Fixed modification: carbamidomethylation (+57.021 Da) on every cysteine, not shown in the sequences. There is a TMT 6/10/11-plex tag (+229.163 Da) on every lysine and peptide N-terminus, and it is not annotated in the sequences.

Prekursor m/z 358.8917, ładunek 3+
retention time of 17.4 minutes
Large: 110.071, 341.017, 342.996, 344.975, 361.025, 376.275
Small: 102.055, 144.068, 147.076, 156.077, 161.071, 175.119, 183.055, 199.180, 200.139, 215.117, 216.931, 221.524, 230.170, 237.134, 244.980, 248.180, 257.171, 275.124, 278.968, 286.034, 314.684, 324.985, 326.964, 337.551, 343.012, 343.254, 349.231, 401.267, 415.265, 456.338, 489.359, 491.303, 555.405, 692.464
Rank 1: LIVHHVQ (very strong)
Backbone bonds with an ion: 6 of 6
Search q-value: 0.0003
Protein match: Uncharacterized protein (E8L03_12355, A0ABX6NGB9)
Residues whose order the peaks leave open: none
Labelled peaks: 110.07 -> Imm-H, 692.46 -> b4, 343.25 -> b1, 230.17 -> whole tag, 456.34 -> b2, 147.08 -> y1, 555.41 -> b3, 415.27 -> b5(2+)

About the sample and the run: organism=Oceanidesulfovibrio marinus. Conditions of this sample: run type: fraction series; strain: CS1; material: cells. Digestion enzyme: trypsin. Run on Q Exactive Plus, fragmented with HCD.